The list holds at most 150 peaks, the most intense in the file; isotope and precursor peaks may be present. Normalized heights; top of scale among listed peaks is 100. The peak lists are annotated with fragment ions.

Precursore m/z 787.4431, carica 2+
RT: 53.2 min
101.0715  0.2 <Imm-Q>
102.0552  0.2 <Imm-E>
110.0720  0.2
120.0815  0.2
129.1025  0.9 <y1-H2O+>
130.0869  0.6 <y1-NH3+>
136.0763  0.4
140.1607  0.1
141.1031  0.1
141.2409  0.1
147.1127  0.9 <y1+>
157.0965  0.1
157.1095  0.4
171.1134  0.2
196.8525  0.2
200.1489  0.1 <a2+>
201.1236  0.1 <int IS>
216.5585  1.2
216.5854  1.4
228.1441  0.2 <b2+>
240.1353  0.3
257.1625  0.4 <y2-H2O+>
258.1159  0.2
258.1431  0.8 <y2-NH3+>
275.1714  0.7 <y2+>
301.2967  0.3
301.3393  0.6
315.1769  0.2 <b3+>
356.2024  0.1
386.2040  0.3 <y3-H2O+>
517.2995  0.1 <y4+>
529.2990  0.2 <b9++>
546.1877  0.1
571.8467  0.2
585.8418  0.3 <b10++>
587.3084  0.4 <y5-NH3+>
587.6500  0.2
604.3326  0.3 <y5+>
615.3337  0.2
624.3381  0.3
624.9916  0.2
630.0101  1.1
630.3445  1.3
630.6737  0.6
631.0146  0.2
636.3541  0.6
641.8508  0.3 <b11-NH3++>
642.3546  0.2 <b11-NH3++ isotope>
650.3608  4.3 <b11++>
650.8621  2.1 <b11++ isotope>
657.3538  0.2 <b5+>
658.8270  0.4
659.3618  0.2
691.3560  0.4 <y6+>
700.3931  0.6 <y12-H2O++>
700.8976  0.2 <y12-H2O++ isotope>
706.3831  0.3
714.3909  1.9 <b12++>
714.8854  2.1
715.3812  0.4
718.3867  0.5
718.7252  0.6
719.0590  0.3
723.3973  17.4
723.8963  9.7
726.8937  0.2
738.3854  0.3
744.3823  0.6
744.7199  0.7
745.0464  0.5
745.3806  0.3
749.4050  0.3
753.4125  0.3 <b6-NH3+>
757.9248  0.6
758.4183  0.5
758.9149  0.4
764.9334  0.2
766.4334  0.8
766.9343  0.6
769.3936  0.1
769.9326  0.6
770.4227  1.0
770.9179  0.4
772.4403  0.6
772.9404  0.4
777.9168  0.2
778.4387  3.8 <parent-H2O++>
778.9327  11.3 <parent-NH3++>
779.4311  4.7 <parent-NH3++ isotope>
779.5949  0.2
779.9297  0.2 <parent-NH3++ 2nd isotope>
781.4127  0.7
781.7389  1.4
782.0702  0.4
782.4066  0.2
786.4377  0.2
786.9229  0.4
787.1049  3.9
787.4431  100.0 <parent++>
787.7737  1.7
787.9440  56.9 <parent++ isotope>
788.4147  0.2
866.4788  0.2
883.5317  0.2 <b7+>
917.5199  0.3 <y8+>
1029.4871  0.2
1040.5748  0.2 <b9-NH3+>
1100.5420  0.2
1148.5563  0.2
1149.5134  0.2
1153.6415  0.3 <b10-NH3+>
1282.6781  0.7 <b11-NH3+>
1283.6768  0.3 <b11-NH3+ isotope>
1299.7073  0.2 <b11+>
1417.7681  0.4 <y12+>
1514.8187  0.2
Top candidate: RASWRIISSIEQK (prob. 99%)
Modified residues: none; Chemical formula: C69H116N22O20; Explained intensity: 76%; Bond coverage: 10 of 12; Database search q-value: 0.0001; Organism: Mus musculus; Order not shown by the fragments: W4-R5

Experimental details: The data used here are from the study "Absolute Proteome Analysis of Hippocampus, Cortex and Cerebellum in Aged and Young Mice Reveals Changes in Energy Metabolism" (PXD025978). The origin of the sample is Mus musculus. The sample was digested using trypsin. Setup: Q Exactive HF, HCD.